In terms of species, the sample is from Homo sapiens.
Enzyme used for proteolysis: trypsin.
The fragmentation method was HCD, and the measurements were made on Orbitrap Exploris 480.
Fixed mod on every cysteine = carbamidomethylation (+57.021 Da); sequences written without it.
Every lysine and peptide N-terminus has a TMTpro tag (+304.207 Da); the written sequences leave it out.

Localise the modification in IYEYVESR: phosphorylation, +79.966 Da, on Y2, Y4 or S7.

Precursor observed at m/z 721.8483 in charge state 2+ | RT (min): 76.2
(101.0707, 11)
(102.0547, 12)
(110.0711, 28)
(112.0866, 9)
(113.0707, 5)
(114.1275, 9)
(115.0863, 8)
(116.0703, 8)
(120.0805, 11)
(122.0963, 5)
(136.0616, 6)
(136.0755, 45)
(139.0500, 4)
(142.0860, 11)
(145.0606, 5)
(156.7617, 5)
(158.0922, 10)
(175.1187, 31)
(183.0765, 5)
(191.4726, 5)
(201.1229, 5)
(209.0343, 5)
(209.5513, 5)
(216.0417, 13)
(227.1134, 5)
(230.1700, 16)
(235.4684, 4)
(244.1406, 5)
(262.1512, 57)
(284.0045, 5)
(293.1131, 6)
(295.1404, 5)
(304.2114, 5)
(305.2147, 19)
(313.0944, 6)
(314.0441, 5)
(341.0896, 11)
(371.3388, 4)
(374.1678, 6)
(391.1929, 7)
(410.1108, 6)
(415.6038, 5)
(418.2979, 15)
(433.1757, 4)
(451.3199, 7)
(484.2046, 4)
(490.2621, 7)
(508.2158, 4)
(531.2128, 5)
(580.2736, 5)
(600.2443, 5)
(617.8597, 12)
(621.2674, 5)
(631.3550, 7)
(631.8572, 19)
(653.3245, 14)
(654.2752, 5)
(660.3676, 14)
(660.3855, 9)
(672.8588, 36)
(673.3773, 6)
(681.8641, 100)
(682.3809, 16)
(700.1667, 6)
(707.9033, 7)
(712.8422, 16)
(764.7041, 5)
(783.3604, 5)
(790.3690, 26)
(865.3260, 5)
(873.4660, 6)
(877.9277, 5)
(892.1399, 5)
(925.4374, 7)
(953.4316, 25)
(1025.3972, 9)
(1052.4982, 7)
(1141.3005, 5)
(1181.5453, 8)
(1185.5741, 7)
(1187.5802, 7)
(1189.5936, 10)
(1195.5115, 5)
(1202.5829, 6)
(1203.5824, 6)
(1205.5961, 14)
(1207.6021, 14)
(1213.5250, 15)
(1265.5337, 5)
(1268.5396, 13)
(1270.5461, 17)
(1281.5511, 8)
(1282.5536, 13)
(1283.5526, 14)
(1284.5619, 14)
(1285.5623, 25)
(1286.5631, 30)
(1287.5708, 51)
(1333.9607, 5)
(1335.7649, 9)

Site: Y2. Peptide: IY[+79.9663]EYVESR. Evidence: y5 at 653.3245 and b3 at 790.3690. Fits Y2. Does not fit Y4. The modification must be on Y2, not on S7, to fit y2 at 262.1512, b3 at 790.3690 and b4 at 953.4316.

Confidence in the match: 0.99
Annotated peaks:
m/z 175.12: y1
m/z 262.15: y2
m/z 391.19: y3
m/z 490.26: y4
m/z 653.32: y5
m/z 1025.40: y7
m/z 418.30: b1
m/z 790.37: b3
m/z 953.43: b4
m/z 1052.50: b5
m/z 1181.55: b6
m/z 158.09: y1-NH3
m/z 244.14: y2-H2O
m/z 374.17: y3-NH3
m/z 925.44: a4
m/z 672.86: p-H3PO4++
m/z 712.84: p-H2O++
m/z 102.05: Imm-E
m/z 112.09: Imm-R-NH3
m/z 136.08: Imm-Y
m/z 216.04: Imm-Y(ph)
m/z 305.21: cleaved tag